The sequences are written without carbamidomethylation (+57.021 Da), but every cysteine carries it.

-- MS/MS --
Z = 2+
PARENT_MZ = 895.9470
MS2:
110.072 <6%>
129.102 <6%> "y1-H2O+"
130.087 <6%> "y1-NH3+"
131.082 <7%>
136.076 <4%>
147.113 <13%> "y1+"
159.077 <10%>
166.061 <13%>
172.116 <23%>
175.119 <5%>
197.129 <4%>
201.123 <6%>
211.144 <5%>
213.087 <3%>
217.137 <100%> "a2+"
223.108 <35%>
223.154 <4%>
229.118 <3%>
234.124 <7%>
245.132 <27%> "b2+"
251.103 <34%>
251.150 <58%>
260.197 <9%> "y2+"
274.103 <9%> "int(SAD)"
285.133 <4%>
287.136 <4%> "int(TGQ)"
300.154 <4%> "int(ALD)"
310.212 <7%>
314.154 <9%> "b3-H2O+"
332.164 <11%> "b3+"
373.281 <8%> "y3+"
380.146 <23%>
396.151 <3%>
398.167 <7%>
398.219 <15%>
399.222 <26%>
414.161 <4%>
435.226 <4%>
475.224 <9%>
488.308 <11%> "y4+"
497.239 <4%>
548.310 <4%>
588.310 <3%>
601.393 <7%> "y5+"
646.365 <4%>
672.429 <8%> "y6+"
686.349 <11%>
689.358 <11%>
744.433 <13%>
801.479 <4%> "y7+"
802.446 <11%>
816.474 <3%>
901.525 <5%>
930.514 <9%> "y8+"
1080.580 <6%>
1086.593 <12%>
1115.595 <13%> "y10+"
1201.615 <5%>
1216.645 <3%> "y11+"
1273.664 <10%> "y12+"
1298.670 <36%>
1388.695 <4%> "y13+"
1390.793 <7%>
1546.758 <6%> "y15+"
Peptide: MISADGTGQEEALDLLK
Certainty: confident
Mods: none
Molecular formula: C75H127N19O29S
Theoretical neutral mass: 1789.8768 Da
Precursor mass error: +1.5 ppm
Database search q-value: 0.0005
Order not fixed by the main ion series: M1-I2, G8-Q9

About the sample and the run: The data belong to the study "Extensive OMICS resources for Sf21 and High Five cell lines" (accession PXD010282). The study covers Spodoptera frugiperda and Trichoplusia ni. Digested with trypsin. Multiply charged fragments may be listed at their singly charged m/z, since the data were charge-deconvoluted.